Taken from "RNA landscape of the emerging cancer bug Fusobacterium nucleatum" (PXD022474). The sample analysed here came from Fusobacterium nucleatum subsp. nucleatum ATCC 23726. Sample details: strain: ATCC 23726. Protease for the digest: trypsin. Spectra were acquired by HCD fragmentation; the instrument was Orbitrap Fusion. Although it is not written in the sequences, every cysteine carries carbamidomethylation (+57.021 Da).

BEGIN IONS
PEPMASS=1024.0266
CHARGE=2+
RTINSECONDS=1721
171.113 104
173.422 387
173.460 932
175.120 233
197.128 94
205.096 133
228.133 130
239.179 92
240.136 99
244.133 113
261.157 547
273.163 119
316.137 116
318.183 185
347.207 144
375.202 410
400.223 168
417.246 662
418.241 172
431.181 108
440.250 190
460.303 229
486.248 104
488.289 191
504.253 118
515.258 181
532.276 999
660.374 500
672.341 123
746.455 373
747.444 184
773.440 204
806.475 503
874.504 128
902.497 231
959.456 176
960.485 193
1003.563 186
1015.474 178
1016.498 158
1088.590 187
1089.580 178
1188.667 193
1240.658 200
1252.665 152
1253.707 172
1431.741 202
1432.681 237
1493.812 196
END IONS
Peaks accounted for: 261.157 [y2 +NK], 417.246 [y4 +GV], 532.276 [y5 +N[Deamidated]], 660.374 [y6 +K], 773.440 [y7 +I], 902.497 [y8 +E], 1088.590 [y10 +SV], 171.113 [b2 +GL], 318.183 [b3 +F], 375.202 [b4 +G], 488.289 [b5 +L], 959.456 [b9], 244.133 [y2-NH3], 400.223 [y4-NH3], 347.207 [a4], 431.181 [internal-DSVE]
Shortlist:
  GLFGLQNNDSVEIKN[Deamidated]GVNK (99%)
Bonds covered: 11 of 18 | Taxon: Fusobacterium nucleatum | Observed mass: 2046.039 Da | Stretches of unproven order: G1-L2, Q6-D9, S10-V11, G16-V17, N18-K19